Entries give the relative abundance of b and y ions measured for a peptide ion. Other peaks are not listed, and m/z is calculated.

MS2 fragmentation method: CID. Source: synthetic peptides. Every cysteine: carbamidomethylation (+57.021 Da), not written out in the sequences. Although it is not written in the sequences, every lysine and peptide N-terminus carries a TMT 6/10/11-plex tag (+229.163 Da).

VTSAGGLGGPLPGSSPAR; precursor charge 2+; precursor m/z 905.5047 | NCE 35
329.239,25 <b1>
343.209,4 <y3>
430.241,25 <y4>
469.756,1 <y10^2+>
517.318,31 <b3>
574.294,6 <y6>
583.320,1 <y13^2+>
588.355,25 <b4>
611.831,2 <y14^2+>
645.377,23 <b5>
671.347,100 <y7>
702.398,46 <b6>
741.389,1 <y17^2+>
784.431,3 <y8>
815.482,55 <b7>
872.504,37 <b8>
881.484,37 <y9>
929.525,36 <b9>
938.505,34 <y10>
995.527,83 <y11>
1026.578,8 <b10>
1108.611,18 <y12>
1139.662,89 <b11>
1165.632,26 <y13>
1222.654,66 <y14>
1293.691,36 <y15>
1380.723,44 <y16>
1467.800,7 <b15>
1481.771,79 <y17>
1635.890,6 <b17>

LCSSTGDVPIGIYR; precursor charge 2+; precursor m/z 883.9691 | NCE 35
338.182,2 <y2>
343.254,8 <b1>
503.285,6 <b2>
508.288,3 <y4>
589.314,2 <y11^2+>
590.317,4 <b3>
621.372,2 <y5>
677.349,4 <b4>
712.846,3 <y13^2+>
718.425,21 <y6>
778.397,5 <b5>
817.493,99 <y7>
835.418,5 <b6>
932.520,4 <y8>
950.445,100 <b7>
989.541,5 <y9>
1049.513,24 <b8>
1090.589,5 <y10>
1146.566,1 <b9>
1177.621,5 <y11>
1259.650,4 <b10>
1264.653,6 <y12>
1316.672,3 <b11>
1424.684,16 <y13>
1429.756,3 <b12>
1592.819,15 <b13>

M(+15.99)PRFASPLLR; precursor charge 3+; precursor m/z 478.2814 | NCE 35
175.119,25 <y1>
498.340,25 <y4>
528.819,25 <y9^2+>
573.321,75 <b8^2+>
630.359,100 <b3>

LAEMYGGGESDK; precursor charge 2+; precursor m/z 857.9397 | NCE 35
343.254,33 <b1>
376.276,100 <y1>
414.291,30 <b2>
491.303,8 <y2>
521.256,4 <y8^2+>
543.334,93 <b3>
578.335,34 <y3>
674.374,69 <b4>
686.816,2 <y11^2+>
707.377,6 <y4>
764.399,17 <y5>
821.420,25 <y6>
837.438,51 <b5>
878.442,58 <y7>
894.459,15 <b6>
951.481,11 <b7>
1008.502,11 <b8>
1041.505,71 <y8>
1137.545,31 <b9>
1172.546,52 <y9>
1224.577,3 <b10>
1301.588,26 <y10>
1339.604,100 <b11>
1372.625,32 <y11>

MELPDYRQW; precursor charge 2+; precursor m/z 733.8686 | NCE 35
333.156,2 <y2>
361.211,3 <b1>
489.257,2 <y3>
490.253,22 <b2>
553.767,2 <y8^2+>
567.794,8 <b7^2+>
603.337,16 <b3>
631.824,15 <b8^2+>
652.320,100 <y4>
700.390,2 <b4>
767.347,1 <y5>
815.417,96 <b5>
864.400,7 <y6>
977.484,6 <y7>
978.480,4 <b6>
1106.526,3 <y8>

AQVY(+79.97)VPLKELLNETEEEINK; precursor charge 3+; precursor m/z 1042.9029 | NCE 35
301.207,9 <b1>
376.276,28 <y1>
429.266,28 <b2>
431.248,2 <y5^2+>
490.319,37 <y2>
495.769,2 <y6^2+>
528.334,17 <b3>
546.293,4 <y7^2+>
603.403,29 <y3>
667.836,4 <y9^2+>
719.417,42 <b8^2+>
724.378,2 <y10^2+>
732.445,39 <y4>
771.364,32 <b4>
780.920,4 <y11^2+>
783.938,76 <b9^2+>
840.481,78 <b10^2+>
845.441,8 <y12^2+>
861.488,40 <y5>
870.432,51 <b5>
897.023,74 <b11^2+>
954.044,51 <b12^2+>
967.485,15 <b6>
990.531,52 <y6>
1018.565,97 <b13^2+>
1024.070,29 <y13^2+>
1069.089,6 <b14^2+>
1080.569,34 <b7>
1091.578,52 <y7>
1129.138,100 <y15^2+>
1133.610,26 <b15^2+>
1178.672,11 <y16^2+>
1198.132,24 <b16^2+>
1220.621,30 <y8>
1262.653,50 <b17^2+>
1300.187,23 <y17^2+>
1319.195,28 <b18^2+>
1334.664,57 <y9>
1349.721,26 <y18^2+>
1376.217,16 <b19^2+>
1413.751,7 <y19^2+>
1437.827,38 <b8>
1447.748,27 <y10>
1560.832,21 <y11>
1566.870,3 <b9>
1689.874,15 <y12>
1793.038,1 <b11>

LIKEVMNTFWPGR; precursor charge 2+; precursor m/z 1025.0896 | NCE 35
329.193,44 <y3>
343.254,28 <b1>
439.219,4 <y7^2+>
456.338,24 <b2>
515.273,30 <y4>
586.878,17 <b6^2+>
618.795,10 <y10^2+>
643.899,39 <b7^2+>
662.341,28 <y5>
694.423,70 <b8^2+>
763.389,29 <y6>
767.957,80 <b9^2+>
797.424,37 <y11^2+>
813.596,48 <b3>
853.966,100 <y12^2+>
860.997,54 <b10^2+>
877.432,48 <y7>
909.523,8 <b11^2+>
938.034,40 <b12^2+>
942.639,98 <b4>
1008.472,68 <y8>
1041.707,40 <b5>
1107.540,85 <y9>
1172.748,35 <b6>
1236.583,64 <y10>
1286.791,42 <b7>
1387.838,24 <b8>
1534.907,53 <b9>
1593.841,48 <y11>
1706.925,37 <y12>
1720.986,70 <b10>
1818.039,1 <b11>
1875.060,25 <b12>

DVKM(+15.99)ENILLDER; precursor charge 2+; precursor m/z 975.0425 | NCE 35
304.162,46 <y2>
645.357,8 <y5>
801.523,8 <b3>
802.948,100 <y11^2+>
872.484,15 <y7>
948.559,8 <b4>
1077.601,8 <b5>
1304.728,8 <b7>
1645.923,85 <b10>
1774.966,8 <b11>

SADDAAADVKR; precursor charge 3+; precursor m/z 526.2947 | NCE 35
175.119,7 <y1>
266.692,2 <y2^2+>
316.226,90 <y3^2+>
317.202,4 <b1>
373.740,9 <y4^2+>
388.239,3 <b2>
409.258,4 <y5^2+>
444.777,11 <y6^2+>
480.295,100 <y7^2+>
503.266,30 <b3>
537.809,36 <y8^2+>
595.322,4 <y9^2+>
618.293,73 <b4>
631.445,14 <y3>
689.330,15 <b5>
701.883,29 <b10^2+>
760.367,9 <b6>
817.509,21 <y5>
831.405,4 <b7>
946.432,32 <b8>
1045.500,1 <b9>

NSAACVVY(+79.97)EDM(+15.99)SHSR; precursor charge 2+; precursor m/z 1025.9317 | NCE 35
344.213,13 <b1>
399.210,7 <y3>
431.245,25 <b2>
439.177,10 <y7^2+>
486.242,17 <y4>
502.282,36 <b3>
560.692,8 <y8^2+>
573.319,34 <b4>
610.226,4 <y9^2+>
633.277,62 <y5>
659.760,9 <y10^2+>
733.350,28 <b5>
739.776,12 <y11^2+>
748.304,38 <y6>
775.294,5 <y12^2+>
832.418,35 <b6>
854.329,21 <y14^2+>
877.347,33 <y7>
895.360,19 <b13^2+>
931.487,100 <b7>
938.876,52 <b14^2+>
1120.376,34 <y8>
1174.516,18 <b8>
1219.445,30 <y9>
1303.559,19 <b9>
1318.513,11 <y10>
1418.586,91 <b10>
1478.544,10 <y11>
1549.581,18 <y12>
1565.621,10 <b11>
1620.618,8 <y13>
1652.653,7 <b12>
1707.650,9 <y14>
1789.712,3 <b13>
1876.744,4 <b14>

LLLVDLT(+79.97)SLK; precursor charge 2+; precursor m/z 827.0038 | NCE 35
343.254,26 <b1>
376.276,46 <y1>
456.338,26 <b2>
489.360,14 <y2>
569.422,25 <b3>
576.392,76 <y3>
599.338,3 <y8^2+>
655.880,3 <y9^2+>
668.491,38 <b4>
757.406,2 <y4>
783.518,100 <b5>
870.490,19 <y5>
896.602,23 <b6>
985.517,9 <y6>
1084.585,18 <y7>
1197.669,6 <y8>
1277.732,9 <b9>

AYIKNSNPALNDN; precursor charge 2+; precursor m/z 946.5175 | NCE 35
301.207,2 <b1>
464.271,3 <b2>
568.347,2 <b6^2+>
577.355,5 <b3>
625.369,30 <b7^2+>
643.305,10 <y6>
673.895,8 <b8^2+>
709.414,48 <b9^2+>
757.348,2 <y7>
765.956,53 <b10^2+>
822.977,31 <b11^2+>
880.491,100 <b12^2+>
934.613,4 <b4>
1048.656,5 <b5>
1135.688,4 <b6>
1249.730,36 <b7>
1315.680,3 <y10>
1417.820,2 <b9>
1428.764,1 <y11>
1530.904,2 <b10>

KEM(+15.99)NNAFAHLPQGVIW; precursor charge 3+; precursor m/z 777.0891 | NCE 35
318.181,3 <y2>
581.818,3 <b6^2+>
619.838,17 <y11^2+>
655.352,5 <b7^2+>
690.871,12 <b8^2+>
699.382,34 <y6>
759.400,44 <b9^2+>
807.398,3 <y14^2+>
812.466,5 <y7>
815.942,100 <b10^2+>
928.498,5 <b12^2+>
957.009,3 <b13^2+>
1006.543,30 <b14^2+>
1063.085,16 <b15^2+>
1380.735,2 <b8>

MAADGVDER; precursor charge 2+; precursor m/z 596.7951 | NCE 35
175.119,5 <y1>
304.162,71 <y2>
361.211,5 <b1>
432.248,4 <b2>
503.285,4 <b3>
575.278,39 <y5>
618.312,51 <b4>
675.333,4 <b5>
690.305,1 <y6>
761.342,2 <y7>
774.402,8 <b6>
832.380,5 <y8>
889.429,100 <b7>
1018.471,6 <b8>